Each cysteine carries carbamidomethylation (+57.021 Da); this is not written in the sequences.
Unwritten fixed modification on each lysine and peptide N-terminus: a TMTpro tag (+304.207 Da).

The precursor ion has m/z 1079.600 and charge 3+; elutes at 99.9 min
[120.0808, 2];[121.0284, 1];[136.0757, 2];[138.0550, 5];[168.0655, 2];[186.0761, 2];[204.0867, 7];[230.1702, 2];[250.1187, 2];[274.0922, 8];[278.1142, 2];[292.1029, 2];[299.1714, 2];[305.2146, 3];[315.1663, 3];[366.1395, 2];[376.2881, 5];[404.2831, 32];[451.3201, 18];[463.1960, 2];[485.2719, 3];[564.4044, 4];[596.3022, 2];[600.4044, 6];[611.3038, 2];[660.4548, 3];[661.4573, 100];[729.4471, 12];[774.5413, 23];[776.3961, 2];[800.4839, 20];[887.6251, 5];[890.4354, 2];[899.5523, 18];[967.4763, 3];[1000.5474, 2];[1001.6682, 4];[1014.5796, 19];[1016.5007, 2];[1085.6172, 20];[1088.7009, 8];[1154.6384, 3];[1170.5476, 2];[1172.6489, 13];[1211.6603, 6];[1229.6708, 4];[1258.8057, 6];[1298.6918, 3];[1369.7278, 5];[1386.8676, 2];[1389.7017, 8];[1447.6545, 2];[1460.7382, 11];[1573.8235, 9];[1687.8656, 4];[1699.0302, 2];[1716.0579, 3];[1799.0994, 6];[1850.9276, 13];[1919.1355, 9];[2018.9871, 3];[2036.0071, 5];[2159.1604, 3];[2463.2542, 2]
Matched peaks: 451.3201 y1 +K | 564.4044 y2 +L | 661.4573 y3 +P | 774.5413 y4 +L | 887.6251 y5 +L | 1001.6682 y6 +N | 1088.7009 y7 +S | 1258.8057 y9 +GL | 1386.8676 y10 +Q | 404.2831 b1 +V | 600.4044 b3 +PV | 729.4471 b4 +E | 800.4839 b5 +A | 899.5523 b6 +V | 1014.5796 b7 +D | 1085.6172 b8 +A | 1172.6489 b9 +S | 1229.6708 b10 +G | 1389.7017 b11 +C | 1460.7382 b12 +A | 1573.8235 b13 +I | 1687.8656 b14 +N | 1850.9276 b15 +Y | 2036.0071 b17 +QG | 2463.2542 b21 | 1154.6384 b9-H2O | 1211.6603 b10-H2O | 2018.9871 b17-NH3 | 376.2881 a1 | 250.1187 internal NY-CO | 278.1142 internal NY | 299.1714 internal AIN | 315.1663 internal LSN | 463.1960 internal NYQG | 611.3038 internal PVEAVD | 136.0757 imm(Y) | 305.2146 intact tag
Sequences that fit:
#1 VPVEAVDASGCAINYQGLSNLLPLK, probability 99%
Mods: only the fixed ones; Molecular formula: C132[13C]14H240N32[15N]4O43S; Matched intensity: 82%; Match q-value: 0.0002; Source protein: Distal membrane-arm assembly complex protein 2 (Dmac2, Q5I0I4); Organism: Rattus norvegicus; Neutral mass: 3235.778 Da

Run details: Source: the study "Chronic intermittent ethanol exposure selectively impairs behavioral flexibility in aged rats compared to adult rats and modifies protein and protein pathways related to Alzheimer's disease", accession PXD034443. Sampled organism(s): Rattus norvegicus. Recorded for this sample: material: hippocampus; time: aged (70 weeks old at start); tmt mix: ethanol gavage and water gavage rats; fraction: 11. The proteins had been digested by trypsin. The instrument was Q Exactive HF.